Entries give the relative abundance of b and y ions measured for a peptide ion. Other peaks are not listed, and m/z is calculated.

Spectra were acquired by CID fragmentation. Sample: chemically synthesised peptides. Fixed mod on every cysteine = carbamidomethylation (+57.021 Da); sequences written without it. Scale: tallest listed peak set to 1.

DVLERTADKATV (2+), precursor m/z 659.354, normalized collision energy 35
215.103 / 0.085 b2
219.134 / 0.053 y2
290.171 / 0.021 y3
328.187 / 0.043 b3
418.266 / 0.202 y4
431.243 / 0.043 y8++
457.229 / 0.043 b4
495.764 / 0.011 y9++
514.772 / 0.074 b9++
533.293 / 0.064 y5
550.291 / 1.000 b10++
552.306 / 0.192 y10++
600.815 / 0.617 b11++
601.841 / 0.394 y11++
604.330 / 0.021 y6
613.330 / 0.106 b5
705.378 / 0.021 y7
714.378 / 0.064 b6
785.415 / 0.266 b7
861.479 / 0.064 y8
900.442 / 0.681 b8
990.521 / 0.053 y9
1028.537 / 0.266 b9
1099.574 / 0.117 b10
1103.605 / 0.043 y10

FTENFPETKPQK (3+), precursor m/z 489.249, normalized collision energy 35
186.616 / 0.010 y3++
249.123 / 0.100 b2
301.187 / 0.060 y5++
372.224 / 0.030 y3
414.235 / 0.120 y7++
544.790 / 0.150 y9++
601.367 / 0.050 y5
609.312 / 1.000 y10++
639.277 / 0.020 b5
659.836 / 0.410 y11++
730.409 / 0.010 y6
827.462 / 0.040 y7

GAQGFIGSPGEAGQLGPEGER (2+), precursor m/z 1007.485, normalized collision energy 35
361.183 / 0.050 y3
461.214 / 0.050 b5
571.775 / 0.033 y11++
574.298 / 0.083 b6
587.278 / 0.133 y5
631.320 / 0.067 b7
644.300 / 0.450 y6
648.813 / 0.050 y13++
692.329 / 0.017 y14++
718.352 / 0.217 b8
720.839 / 0.017 y15++
757.384 / 0.200 y7
777.381 / 0.067 y16++
815.405 / 0.033 b9
850.916 / 0.033 y17++
872.426 / 0.033 b10
879.426 / 0.167 y18++
885.442 / 0.100 y8
942.464 / 0.283 y9
943.456 / 0.433 y19++
1013.501 / 0.083 y10
1072.506 / 0.117 b12
1129.527 / 0.033 b13
1142.544 / 0.050 y11
1199.565 / 0.050 y12
1257.586 / 0.100 b14
1296.618 / 1.000 y13
1370.670 / 0.167 b15
1383.650 / 0.217 y14
1427.691 / 0.100 b16
1440.671 / 0.667 y15
1553.755 / 0.133 y16
1653.787 / 0.033 b18
1710.808 / 0.017 b19
1757.845 / 0.017 y18
1839.851 / 0.033 b20

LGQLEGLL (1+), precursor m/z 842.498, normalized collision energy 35
299.171 / 0.040 b3
412.255 / 0.070 b4
431.250 / 0.020 y4
541.298 / 0.180 b5
544.334 / 0.050 y5
598.320 / 0.150 b6
672.393 / 0.040 y6
711.404 / 1.000 b7
729.414 / 0.500 y7

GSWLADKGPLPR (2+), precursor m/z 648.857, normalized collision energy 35
272.172 / 0.140 y2
331.140 / 0.180 b3
334.216 / 0.020 y6++
385.256 / 0.020 y3
427.248 / 0.040 y8++
444.224 / 0.120 b4
482.309 / 0.260 y4
483.790 / 0.250 y9++
515.261 / 0.140 b5
539.330 / 1.000 y5
576.830 / 0.350 y10++
620.346 / 0.110 y11++
630.288 / 0.300 b6
667.425 / 0.790 y6
758.383 / 0.040 b7
782.452 / 0.510 y7
815.405 / 0.110 b8
853.489 / 0.820 y8
912.457 / 0.010 b9
966.573 / 0.240 y9
1025.542 / 0.150 b10
1122.594 / 0.020 b11
1152.652 / 0.020 y10

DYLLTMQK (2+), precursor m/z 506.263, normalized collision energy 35
147.113 / 0.010 y1
275.171 / 0.060 y2
279.098 / 0.540 b2
367.217 / 0.040 y6++
392.182 / 0.770 b3
406.212 / 0.130 y3
448.749 / 0.020 y7++
606.313 / 0.080 b5
620.344 / 0.890 y5
733.428 / 1.000 y6
737.354 / 0.040 b6
865.412 / 0.090 b7

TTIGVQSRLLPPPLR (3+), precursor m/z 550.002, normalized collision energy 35
203.103 / 0.010 b2
241.658 / 0.020 y4++
290.184 / 0.250 y5++
346.726 / 0.020 y6++
385.256 / 0.030 y3
422.238 / 0.030 b8++
472.277 / 0.020 b5
478.780 / 0.170 b9++
481.319 / 0.010 y8++
482.309 / 0.090 y4
524.835 / 0.020 y9++
535.322 / 1.000 b10++
579.361 / 0.780 y5
583.848 / 0.030 b11++
588.864 / 0.030 y10++
600.335 / 0.010 b6
638.398 / 0.020 y11++
666.909 / 0.200 y12++
692.445 / 0.040 y6
723.451 / 0.160 y13++
773.975 / 0.010 y14++
805.529 / 0.010 y7
843.468 / 0.010 b8
956.552 / 0.070 b9
1069.636 / 0.100 b10

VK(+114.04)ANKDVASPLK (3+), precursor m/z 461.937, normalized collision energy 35
147.113 / 0.070 y1
179.128 / 0.020 y3++
258.163 / 0.030 y5++
260.197 / 0.040 y2
307.697 / 0.030 y6++
328.198 / 0.080 b5++
342.214 / 0.180 b2
357.250 / 0.210 y3
365.211 / 0.040 y7++
385.711 / 0.670 b6++
413.251 / 0.130 b3
429.258 / 0.210 y8++
435.246 / 0.640 b7++
444.282 / 0.460 y4
470.764 / 0.050 b8++
486.280 / 0.100 y9++
514.280 / 0.160 b9++
515.319 / 1.000 y5
521.798 / 0.630 y10++
527.294 / 0.130 b4
562.807 / 0.190 b10++
614.387 / 0.540 y6
619.349 / 0.210 b11++
642.867 / 0.240 y11++
655.389 / 0.140 b5
729.414 / 0.330 y7
770.416 / 0.080 b6
869.484 / 0.030 b7
940.521 / 0.010 b8
1027.553 / 0.020 b9

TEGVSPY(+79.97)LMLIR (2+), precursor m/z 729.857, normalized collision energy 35
231.098 / 0.050 b2
288.203 / 0.090 y2
387.187 / 0.150 b4
401.287 / 0.040 y3
444.724 / 0.030 y6++
474.219 / 0.080 b5
493.251 / 0.190 y7++
532.328 / 0.020 y4
536.767 / 0.150 y8++
571.272 / 0.020 b6
586.301 / 0.030 y9++
614.812 / 0.100 y10++
645.412 / 0.020 y5
679.333 / 0.030 y11++
814.302 / 0.020 b7
888.441 / 0.020 y6
927.386 / 0.010 b8
985.494 / 0.630 y7
1058.426 / 0.020 b9
1072.526 / 1.000 y8
1171.510 / 0.030 b10
1228.616 / 0.070 y10
1284.595 / 0.030 b11

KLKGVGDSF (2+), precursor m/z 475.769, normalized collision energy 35
166.086 / 0.400 y1
242.186 / 0.240 b2
253.118 / 0.760 y2
349.713 / 0.280 b7++
368.145 / 0.040 y3
370.281 / 0.440 b3
393.229 / 0.280 b8++
425.167 / 0.080 y4
427.303 / 0.040 b4
524.235 / 0.040 y5
526.371 / 0.440 b5
581.257 / 0.320 y6
583.393 / 0.120 b6
698.420 / 0.800 b7
709.352 / 0.760 y7
785.452 / 0.440 b8
822.436 / 1.000 y8

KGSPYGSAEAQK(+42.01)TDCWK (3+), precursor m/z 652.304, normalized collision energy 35
247.115 / 0.010 y3++
273.156 / 0.010 b3
333.192 / 0.080 y2
339.166 / 0.020 b7++
355.152 / 0.020 y5++
370.208 / 0.030 b4
374.685 / 0.030 b8++
439.206 / 0.080 b9++
440.205 / 0.130 y6++
474.725 / 0.140 b10++
493.223 / 0.100 y3
504.234 / 0.140 y7++
533.272 / 0.050 b5
538.754 / 0.240 b11++
539.753 / 0.240 y8++
590.293 / 0.070 b6
604.274 / 0.070 y9++
608.250 / 0.340 y4
623.807 / 1.000 b12++
639.793 / 0.050 y10++
674.331 / 0.220 b13++
677.325 / 0.090 b7
683.309 / 0.010 y11++
709.297 / 0.620 y5
711.820 / 0.040 y12++
731.844 / 0.090 b14++
748.362 / 0.090 b8
793.351 / 0.090 y13++
811.859 / 0.080 b15++
841.878 / 0.040 y14++
877.405 / 0.230 b9
879.403 / 0.300 y6
885.394 / 0.020 y15++
904.899 / 0.250 b16++
913.904 / 0.070 y16++
948.442 / 0.140 b10
1007.461 / 0.060 y7
1076.501 / 0.070 b11
1078.499 / 0.040 y8

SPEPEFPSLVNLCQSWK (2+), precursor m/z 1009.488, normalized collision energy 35
314.135 / 0.020 b3
420.224 / 0.020 y3
540.230 / 0.040 b5
548.283 / 0.020 y4
666.342 / 0.050 y11++
687.298 / 0.160 b6
708.313 / 0.090 y5
739.877 / 0.120 y12++
784.351 / 0.010 b7
821.397 / 0.040 y6
852.924 / 0.770 y14++
917.446 / 0.060 y15++
935.440 / 0.240 y7
965.972 / 0.020 y16++
984.467 / 0.040 b9
1034.509 / 0.150 y8
1083.536 / 0.080 b10
1147.593 / 0.050 y9
1197.579 / 0.020 b11
1234.625 / 0.060 y10
1310.663 / 0.030 b12
1331.678 / 1.000 y11
1470.693 / 0.020 b13
1478.746 / 0.150 y12
1598.752 / 0.020 b14
1607.789 / 0.020 y13
1685.784 / 0.010 b15
1704.841 / 0.130 y14
1833.884 / 0.010 y15

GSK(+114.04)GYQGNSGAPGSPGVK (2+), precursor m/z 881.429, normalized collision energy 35
387.199 / 0.030 b3
400.255 / 0.270 y4
444.220 / 0.010 b4
487.287 / 0.040 y5
544.309 / 0.020 y6
607.283 / 0.060 b5
641.362 / 1.000 y7
712.399 / 0.060 y8
735.342 / 0.120 b6
769.420 / 0.100 y9
792.363 / 0.030 b7
808.377 / 0.020 b17++
809.403 / 0.170 y16++
852.919 / 0.020 y17++
856.452 / 0.120 y10
906.406 / 0.050 b8
970.495 / 0.050 y11
993.438 / 0.050 b9
1027.517 / 0.250 y12
1050.460 / 0.040 b10
1121.497 / 0.580 b11
1155.575 / 0.110 y13
1218.550 / 0.020 b12
1275.571 / 0.040 b13
1318.639 / 0.060 y14
1362.603 / 0.190 b14
1375.660 / 0.150 y15
1615.746 / 0.010 b17